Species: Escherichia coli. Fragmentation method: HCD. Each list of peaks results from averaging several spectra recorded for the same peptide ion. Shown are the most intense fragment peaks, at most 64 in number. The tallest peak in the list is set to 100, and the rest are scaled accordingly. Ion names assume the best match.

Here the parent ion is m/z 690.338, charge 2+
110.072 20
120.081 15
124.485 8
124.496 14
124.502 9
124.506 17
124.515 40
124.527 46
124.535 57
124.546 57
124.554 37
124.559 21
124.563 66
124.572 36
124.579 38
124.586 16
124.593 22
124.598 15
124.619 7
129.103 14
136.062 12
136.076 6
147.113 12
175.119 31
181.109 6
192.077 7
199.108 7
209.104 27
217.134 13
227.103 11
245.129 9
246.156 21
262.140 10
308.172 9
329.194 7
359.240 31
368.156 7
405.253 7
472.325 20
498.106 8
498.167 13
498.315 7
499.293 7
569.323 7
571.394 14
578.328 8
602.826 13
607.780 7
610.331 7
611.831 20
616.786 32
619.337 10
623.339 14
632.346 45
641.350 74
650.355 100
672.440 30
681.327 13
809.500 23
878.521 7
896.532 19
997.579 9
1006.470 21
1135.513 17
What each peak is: {"p-98^2": 641.350, "y1": 175.119, "y3": 359.240, "y6": 672.440, "y7": 809.500, "y2": 246.156, "imm H": 110.072, "y4": 472.325, "y8": 896.532, "y5": 571.394, "p-18^2": 681.327, "y9": 997.579, "y11^2": 578.328, "y8-18": 878.521, "y9^2": 499.293, "y11-18^2": 569.323, "y7^2": 405.253}
Call: S[Phospho]GGTTSHTVILAR, probability 0.55; SGGT[Phospho]TSHTVILAR, probability 0.40
From protein: Multiphosphoryl transfer protein 2 (ptsA, P32670)
Protein's organism: Escherichia coli